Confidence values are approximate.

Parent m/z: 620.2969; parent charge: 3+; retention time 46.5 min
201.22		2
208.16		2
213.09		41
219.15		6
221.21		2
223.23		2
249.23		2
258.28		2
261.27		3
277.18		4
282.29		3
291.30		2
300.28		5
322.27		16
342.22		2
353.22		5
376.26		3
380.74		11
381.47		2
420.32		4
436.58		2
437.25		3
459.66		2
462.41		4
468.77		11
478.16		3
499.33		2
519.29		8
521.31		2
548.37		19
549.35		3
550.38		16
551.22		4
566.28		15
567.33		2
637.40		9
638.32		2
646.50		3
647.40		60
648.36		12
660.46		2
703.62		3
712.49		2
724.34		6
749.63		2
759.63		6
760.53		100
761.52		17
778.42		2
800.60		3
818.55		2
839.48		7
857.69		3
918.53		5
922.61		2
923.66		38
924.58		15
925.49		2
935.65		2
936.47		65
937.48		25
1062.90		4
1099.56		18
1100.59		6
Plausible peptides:
#1 (itraq8)-DQVIYPDSAEDM(ox)R, probability 0.99
Mods: an iTRAQ 8-plex tag on the N-terminus and oxidation on M12 | Calculated monoisotopic mass: 1857.8721 Da | Share of listed intensity explained: 73% | Source protein: ATP-binding cassette sub-family D member 1 (Abcd1, D3ZHR2) | Residues whose order the peaks leave open: D1-Q2, V3-I4, M12-R13
Matched peaks: 219.15 = y3²⁺ | 322.27 = y2 | 380.74 = b4²⁺ | 437.25 = y3 | 468.77 = y8²⁺ | 548.37 = b2 | 550.38 = y9²⁺ | 566.28 = y4 | 567.33 = y4 M+1 | 637.40 = y5 | 638.32 = y5 M+1 | 647.40 = b9²⁺ or b3 | 724.34 = y6 | 760.53 = b4 | 761.52 = b4 M+1 | 839.48 = y7 | 923.66 = b5 | 924.58 = b5 M+1 | 936.47 = y8 | 937.48 = y8 M+1 | 1099.56 = y9 | 1100.59 = y9 M+1

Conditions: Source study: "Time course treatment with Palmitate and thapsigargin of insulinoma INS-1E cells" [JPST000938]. The sample was taken from Rattus rattus. Experimental condition: material: INS-1E insulinoma cells; strain: INS-1E. Peptides were generated by digestion with trypsin. Run on LTQ Orbitrap Velos, fragmented with CID. MS2 resolution: low (0.5 m/z tolerance).